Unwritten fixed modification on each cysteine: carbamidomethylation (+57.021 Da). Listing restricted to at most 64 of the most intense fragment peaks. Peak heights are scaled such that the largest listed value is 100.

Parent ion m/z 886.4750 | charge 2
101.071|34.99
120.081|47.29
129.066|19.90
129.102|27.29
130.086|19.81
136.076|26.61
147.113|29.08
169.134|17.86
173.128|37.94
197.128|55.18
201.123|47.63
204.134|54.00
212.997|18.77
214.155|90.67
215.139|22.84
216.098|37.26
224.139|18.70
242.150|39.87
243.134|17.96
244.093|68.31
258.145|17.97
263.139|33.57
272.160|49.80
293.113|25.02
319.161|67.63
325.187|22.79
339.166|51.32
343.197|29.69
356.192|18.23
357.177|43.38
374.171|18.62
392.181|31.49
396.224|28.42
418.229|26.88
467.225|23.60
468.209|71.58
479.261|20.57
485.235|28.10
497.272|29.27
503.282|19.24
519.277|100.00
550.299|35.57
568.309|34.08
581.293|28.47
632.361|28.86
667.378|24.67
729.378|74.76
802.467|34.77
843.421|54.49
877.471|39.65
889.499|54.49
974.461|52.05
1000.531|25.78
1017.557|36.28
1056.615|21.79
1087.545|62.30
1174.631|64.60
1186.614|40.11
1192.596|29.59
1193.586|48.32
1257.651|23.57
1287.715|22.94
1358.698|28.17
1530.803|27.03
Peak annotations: nothing assigned
Candidate sequences: no confident match
Observed mass: 1770.935 Da

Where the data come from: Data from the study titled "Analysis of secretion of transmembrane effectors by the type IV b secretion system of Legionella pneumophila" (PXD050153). Taxon: Legionella pneumophila. Proteolytic enzyme: trypsin. Run on Q Exactive, fragmented with HCD.